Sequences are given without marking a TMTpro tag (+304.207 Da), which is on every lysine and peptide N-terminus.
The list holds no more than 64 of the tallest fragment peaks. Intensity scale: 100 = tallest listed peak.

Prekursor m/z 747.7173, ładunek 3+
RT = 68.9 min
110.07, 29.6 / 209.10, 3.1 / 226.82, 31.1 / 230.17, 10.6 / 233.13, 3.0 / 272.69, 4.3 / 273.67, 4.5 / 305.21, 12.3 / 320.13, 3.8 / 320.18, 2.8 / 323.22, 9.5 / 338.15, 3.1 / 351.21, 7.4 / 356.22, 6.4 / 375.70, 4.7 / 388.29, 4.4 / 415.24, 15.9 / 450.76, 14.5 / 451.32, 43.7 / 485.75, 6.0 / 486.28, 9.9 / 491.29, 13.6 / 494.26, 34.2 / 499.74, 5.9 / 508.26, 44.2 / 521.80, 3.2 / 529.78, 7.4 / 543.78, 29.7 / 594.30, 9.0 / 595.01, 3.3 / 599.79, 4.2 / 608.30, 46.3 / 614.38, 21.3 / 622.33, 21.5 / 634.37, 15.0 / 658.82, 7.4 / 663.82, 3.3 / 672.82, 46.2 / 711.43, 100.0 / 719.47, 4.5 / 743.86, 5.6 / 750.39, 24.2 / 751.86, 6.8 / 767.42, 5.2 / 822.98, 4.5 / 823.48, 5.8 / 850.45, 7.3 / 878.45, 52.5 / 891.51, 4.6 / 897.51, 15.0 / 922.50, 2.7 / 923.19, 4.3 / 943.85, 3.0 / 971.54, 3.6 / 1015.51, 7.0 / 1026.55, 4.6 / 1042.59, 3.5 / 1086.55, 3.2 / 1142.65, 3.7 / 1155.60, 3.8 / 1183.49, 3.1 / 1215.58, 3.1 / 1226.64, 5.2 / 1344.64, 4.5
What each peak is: 451.32 is y1 +K, 614.38 is y2 +Y, 711.43 is y3 +P, 356.22 is y3(2+), 897.51 is y4 +W, 1026.55 is y5 +E, 1155.60 is y6 +E, 1226.64 is y7 +A, 491.29 is b1 +W, 622.33 is b2 +M, 750.39 is b3 +Q, 878.45 is b4 +Q, 1015.51 is b5 +H, 508.26 is b5(2+), 1086.55 is b6 +A, 543.78 is b6(2+), 1215.58 is b7 +E, 608.30 is b7(2+), 1344.64 is b8 +E, 672.82 is b8(2+), 499.74 is b5-NH3(2+), 599.79 is b7-NH3(2+), 663.82 is b8-H2O(2+), 850.45 is a4, 209.10 is internal-HA, 320.13 is internal-HAE-H2O, 338.15 is internal-HAE, 110.07 is immonium H, 305.21 is cleaved tag
Best hit: WMQQHAEEWPYK, probability 0.99
Modified residues: only the fixed ones | Mass error: -1.5 ppm | Intensity explained: 68% | Cleavages seen: 11 of 11 | Protein match: Bacterial bifunctional deaminase-reductase C-terminal domain-containing protein (Bd1356, Q6MNA4) | Taxon: Bdellovibrio bacteriovorus

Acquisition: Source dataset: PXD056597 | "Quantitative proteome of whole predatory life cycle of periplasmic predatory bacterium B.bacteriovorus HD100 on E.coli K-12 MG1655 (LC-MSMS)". The sample was sourced from Bdellovibrio bacteriovorus HD100. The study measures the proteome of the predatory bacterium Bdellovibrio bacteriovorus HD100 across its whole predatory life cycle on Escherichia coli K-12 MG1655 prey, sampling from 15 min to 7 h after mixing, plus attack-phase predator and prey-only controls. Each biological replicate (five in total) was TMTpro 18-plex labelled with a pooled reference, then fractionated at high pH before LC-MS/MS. Sample details: strain: HD100 and K-12 MG1655; material: cell pellet; genotype: wild type; medium: Ca/HEPES buffer. The protein sample was treated with trypsin for digestion. For these measurements the instrument was Orbitrap Fusion Lumos.